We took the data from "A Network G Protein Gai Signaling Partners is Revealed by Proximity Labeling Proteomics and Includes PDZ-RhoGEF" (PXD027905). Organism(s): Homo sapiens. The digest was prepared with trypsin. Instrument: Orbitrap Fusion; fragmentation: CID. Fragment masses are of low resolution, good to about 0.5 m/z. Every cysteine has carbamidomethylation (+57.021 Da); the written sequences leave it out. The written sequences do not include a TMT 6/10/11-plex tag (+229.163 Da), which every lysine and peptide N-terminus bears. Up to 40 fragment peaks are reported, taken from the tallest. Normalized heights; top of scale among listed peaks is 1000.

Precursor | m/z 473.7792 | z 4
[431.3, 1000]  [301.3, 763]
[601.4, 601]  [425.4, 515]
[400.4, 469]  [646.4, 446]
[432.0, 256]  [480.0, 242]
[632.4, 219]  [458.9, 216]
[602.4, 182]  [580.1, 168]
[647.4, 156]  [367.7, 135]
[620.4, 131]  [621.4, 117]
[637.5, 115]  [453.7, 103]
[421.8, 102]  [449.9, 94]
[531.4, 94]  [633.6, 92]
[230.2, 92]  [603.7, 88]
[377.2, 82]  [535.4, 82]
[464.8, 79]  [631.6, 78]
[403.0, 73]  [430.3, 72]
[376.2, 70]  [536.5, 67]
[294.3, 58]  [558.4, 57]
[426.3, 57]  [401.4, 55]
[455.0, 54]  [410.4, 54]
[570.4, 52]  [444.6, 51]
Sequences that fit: {"M(ox)PEMSIKPQK": 0.80, "MPEM(ox)SIKPQK": 0.20}
The fragments leave the site open.
Protein's organism: Homo sapiens
Annotated peaks for the first candidate:
376.2 y_1
601.4 y_3
301.3 y_3^2
480.0 y_4^2
580.1 y_6^2
377.2 b_1
646.4 b_7^2
458.9 b_6-H2O^2
602.4 y_3 M+1